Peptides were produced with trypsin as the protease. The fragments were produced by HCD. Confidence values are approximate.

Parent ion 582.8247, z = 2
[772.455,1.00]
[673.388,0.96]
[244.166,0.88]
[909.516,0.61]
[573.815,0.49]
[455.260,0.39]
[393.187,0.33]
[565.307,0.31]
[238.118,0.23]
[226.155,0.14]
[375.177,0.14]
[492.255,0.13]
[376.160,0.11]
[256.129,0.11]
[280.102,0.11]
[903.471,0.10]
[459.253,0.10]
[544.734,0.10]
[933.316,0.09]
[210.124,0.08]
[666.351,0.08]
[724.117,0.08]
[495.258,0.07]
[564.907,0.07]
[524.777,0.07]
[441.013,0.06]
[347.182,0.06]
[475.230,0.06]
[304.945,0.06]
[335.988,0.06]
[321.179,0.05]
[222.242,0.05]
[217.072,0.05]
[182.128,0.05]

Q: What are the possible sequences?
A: [+42.0106]-VNHVTLSQPK
Chance of being right: 99%
Other contenders: n/a

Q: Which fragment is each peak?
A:
226.16	y2-H2O
238.12	b2-H2O
244.17	y2
256.13	b2
375.18	b3-H2O
376.16	b3-NH3
393.19	b3
455.26	y8++
459.25	y4
475.23	b4-NH3
492.26	b4
573.82	precursor-H2O++
673.39	y6
772.46	y7
903.47	b8-H2O
909.52	y8

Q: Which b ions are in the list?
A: b2, b3 and b4.

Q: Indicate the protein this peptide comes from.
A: Beta-2-microglobulin (B2M, P61769), residues 102 to 111.

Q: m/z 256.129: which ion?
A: The peak at m/z 256.129 is the ion b2, which here means the first 2 residues (VN), charge 1+.